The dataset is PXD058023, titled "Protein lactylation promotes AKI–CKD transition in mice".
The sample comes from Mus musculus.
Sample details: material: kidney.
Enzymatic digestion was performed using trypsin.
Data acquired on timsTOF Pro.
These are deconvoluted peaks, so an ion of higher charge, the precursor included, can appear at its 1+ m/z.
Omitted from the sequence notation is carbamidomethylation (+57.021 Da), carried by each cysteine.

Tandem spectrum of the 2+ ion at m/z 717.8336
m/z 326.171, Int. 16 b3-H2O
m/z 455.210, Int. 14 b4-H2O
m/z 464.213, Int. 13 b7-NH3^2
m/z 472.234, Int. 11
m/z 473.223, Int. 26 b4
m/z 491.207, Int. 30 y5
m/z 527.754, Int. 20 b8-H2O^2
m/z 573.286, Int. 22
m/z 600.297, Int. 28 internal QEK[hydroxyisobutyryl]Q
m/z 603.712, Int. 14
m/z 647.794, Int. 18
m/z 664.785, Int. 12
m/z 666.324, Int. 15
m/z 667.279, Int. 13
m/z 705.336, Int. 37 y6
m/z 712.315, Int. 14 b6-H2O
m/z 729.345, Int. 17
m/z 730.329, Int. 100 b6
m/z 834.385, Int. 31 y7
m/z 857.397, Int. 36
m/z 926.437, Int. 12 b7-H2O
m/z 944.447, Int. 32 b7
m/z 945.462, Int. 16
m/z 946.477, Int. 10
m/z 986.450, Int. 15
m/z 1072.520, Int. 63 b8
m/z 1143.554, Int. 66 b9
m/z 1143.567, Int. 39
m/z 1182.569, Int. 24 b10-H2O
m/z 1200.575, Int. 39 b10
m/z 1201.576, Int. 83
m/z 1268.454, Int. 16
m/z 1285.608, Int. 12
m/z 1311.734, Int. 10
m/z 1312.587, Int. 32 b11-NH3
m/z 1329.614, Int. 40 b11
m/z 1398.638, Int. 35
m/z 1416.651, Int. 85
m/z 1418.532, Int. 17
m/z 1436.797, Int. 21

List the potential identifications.
ETIEQEK[hydroxyisobutyryl]QAGES
Reliability: 0.90
Competing matches: none in contention

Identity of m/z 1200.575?
The signal at m/z 1200.575 is annotated b10: the first 10 residues (ETIEQEKQAG), charge 1+.

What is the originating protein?
Thymosin beta-4 (Tmsb4x, P20065), residues 39 to 50.